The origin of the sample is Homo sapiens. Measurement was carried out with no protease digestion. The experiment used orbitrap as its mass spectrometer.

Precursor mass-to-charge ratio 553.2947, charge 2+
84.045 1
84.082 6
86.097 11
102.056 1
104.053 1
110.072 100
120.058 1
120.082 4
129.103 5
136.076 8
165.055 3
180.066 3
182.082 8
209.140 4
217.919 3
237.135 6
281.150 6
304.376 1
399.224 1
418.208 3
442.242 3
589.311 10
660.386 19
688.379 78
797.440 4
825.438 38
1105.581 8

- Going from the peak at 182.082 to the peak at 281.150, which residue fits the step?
  For a gap of 99.068, the match is valine (V), with residue mass 99.068.

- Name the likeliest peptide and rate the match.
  {"RGVEFVHVY": "confident"}

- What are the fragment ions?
  y1 +Y (182.082); y2 +V (281.150); y3 +H (418.208); b4 (442.242); b5 +F (589.311); b6 +V (688.379); b7 +H (825.438); a6 (660.386); a7 (797.440); prec (1105.581); int. VH-CO (209.140); int. VH (237.135); imm. E-H2O (84.045); imm. E (102.056); imm. H (110.072); imm. F (120.082); imm. Y (136.076)

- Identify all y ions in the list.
  y1, y2 and y3.

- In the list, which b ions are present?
  b4, b5, b6 and b7.

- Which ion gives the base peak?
  That's imm. H at m/z 110.072, in other words the immonium ion of histidine.